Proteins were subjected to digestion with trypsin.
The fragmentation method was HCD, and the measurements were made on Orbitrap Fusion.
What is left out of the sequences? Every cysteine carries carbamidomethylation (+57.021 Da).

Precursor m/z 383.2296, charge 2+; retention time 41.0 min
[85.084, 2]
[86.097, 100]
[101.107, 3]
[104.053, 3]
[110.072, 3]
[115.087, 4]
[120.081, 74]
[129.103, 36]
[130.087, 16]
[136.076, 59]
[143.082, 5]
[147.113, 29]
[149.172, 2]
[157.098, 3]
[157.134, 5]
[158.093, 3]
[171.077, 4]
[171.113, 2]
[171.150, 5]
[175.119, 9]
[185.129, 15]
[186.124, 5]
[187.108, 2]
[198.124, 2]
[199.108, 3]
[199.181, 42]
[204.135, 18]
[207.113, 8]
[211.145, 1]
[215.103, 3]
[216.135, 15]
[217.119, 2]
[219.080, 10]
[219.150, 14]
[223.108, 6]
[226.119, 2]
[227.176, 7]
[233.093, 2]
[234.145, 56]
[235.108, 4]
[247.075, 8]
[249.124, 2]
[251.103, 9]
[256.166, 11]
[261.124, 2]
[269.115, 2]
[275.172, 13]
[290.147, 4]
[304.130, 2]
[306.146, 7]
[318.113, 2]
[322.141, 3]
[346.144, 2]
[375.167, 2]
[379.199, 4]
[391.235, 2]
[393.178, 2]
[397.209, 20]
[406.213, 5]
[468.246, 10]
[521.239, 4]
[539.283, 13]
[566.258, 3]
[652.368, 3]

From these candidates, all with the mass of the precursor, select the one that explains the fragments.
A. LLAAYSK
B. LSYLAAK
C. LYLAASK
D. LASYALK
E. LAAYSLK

LLAAYSK, labeled A.

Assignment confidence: confident, 99%
Marked peaks: 147.113 (y1); 234.145 (y2); 397.209 (y3); 468.246 (y4); 539.283 (y5); 652.368 (y6); 227.176 (b2); 129.103 (y1-H2O); 130.087 (y1-NH3); 216.135 (y2-H2O); 217.119 (y2-NH3); 379.199 (y3-H2O); 199.181 (a2); 115.087 (AA-CO internal); 143.082 (AA internal); 157.134 (LA-CO internal); 185.129 (LA internal); 207.113 (AY-CO internal); 223.108 (YS-CO internal); 233.093 (YS-H2O internal); 235.108 (AY internal); 251.103 (YS internal); 256.166 (LAA internal); 304.130 (AYS-H2O internal); 306.146 (AAY internal); 322.141 (AYS internal); 393.178 (AAYS internal); 86.097 (immonium L/I); 101.107 (immonium K); 136.076 (immonium Y)